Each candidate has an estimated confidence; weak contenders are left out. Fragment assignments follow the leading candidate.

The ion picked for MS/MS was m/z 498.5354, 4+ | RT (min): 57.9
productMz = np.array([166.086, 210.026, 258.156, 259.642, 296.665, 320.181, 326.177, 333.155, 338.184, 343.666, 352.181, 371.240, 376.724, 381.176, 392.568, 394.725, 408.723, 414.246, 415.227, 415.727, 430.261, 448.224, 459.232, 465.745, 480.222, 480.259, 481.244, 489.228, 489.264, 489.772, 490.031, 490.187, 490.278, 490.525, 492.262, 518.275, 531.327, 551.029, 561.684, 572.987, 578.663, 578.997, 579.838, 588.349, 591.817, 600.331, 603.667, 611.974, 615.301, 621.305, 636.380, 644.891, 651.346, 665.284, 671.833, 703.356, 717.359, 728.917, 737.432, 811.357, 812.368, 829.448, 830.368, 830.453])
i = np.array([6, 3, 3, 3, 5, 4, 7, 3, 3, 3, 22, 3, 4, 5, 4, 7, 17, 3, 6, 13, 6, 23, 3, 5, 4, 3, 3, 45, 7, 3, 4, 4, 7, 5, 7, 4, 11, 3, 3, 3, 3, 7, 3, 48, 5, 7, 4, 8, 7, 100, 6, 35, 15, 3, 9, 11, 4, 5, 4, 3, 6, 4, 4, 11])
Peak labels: 166.086 y_1 +F; 531.327 y_10++; 588.349 y_11++ +N; 392.568 y_11+++; 644.891 y_12++ +I; 430.261 y_12+++; 737.432 y_14++ +GQ; 578.663 y_16+++ +IM(+15.99); 258.156 b_2 +TR; 371.240 b_3 +I; 518.275 b_4 +M(+15.99); 259.642 b_4++; 703.356 b_6 +GQ; 352.181 b_6++; 408.723 b_7++ +I; 465.745 b_8++ +N; 579.838 y_11-NH3++; 636.380 y_12-NH3++; 728.917 y_14-NH3++; 343.666 b_6-NH3++; 490.278 a_4
Candidate: TRIM(+15.99)GQINGAGLIKRSLF
Conf.: 90%
PTMs: oxidation on M4
Theoretical neutral mass: 1990.1146 Da
Precursor error: -1.1 ppm
Matched intensity: 35%
Bonds covered: 7 of 17
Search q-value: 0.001
Taxon: Chlamydomonas reinhardtii
Neutral mass: 1990.112 Da

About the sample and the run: The origin of the sample is Chlamydomonas reinhardtii. Digested with chymotrypsin. Fragment spectra were generated by CID and measured on Orbitrap Fusion Lumos.